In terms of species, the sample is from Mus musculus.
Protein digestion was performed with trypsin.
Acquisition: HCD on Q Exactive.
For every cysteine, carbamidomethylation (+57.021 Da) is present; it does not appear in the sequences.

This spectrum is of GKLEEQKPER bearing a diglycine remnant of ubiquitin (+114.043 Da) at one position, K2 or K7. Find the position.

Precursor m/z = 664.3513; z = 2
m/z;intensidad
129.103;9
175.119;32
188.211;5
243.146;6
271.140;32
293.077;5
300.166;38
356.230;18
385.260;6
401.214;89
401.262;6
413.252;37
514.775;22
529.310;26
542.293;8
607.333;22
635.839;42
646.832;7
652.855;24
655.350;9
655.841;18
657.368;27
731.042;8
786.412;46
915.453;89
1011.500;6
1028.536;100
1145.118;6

The assignment to K2 agrees with y6 at 786.412, y7 at 915.453 and y8 at 1028.536, while the assignment to K7 does not. K2 is the site: GK(gg)LEEQKPER.

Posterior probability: 99%
Explained peaks: [(1028.536, "y8"), (401.214, "y3"), (915.453, "y7"), (786.412, "y6"), (635.839, "y9^2"), (300.166, "b2"), (413.252, "b3"), (175.119, "y1"), (657.368, "y5"), (529.310, "y4"), (514.775, "y8^2"), (356.230, "int. K(gg)L"), (655.841, "prec-NH3^2"), (655.350, "prec-H2O^2"), (542.293, "b4"), (385.260, "a3")]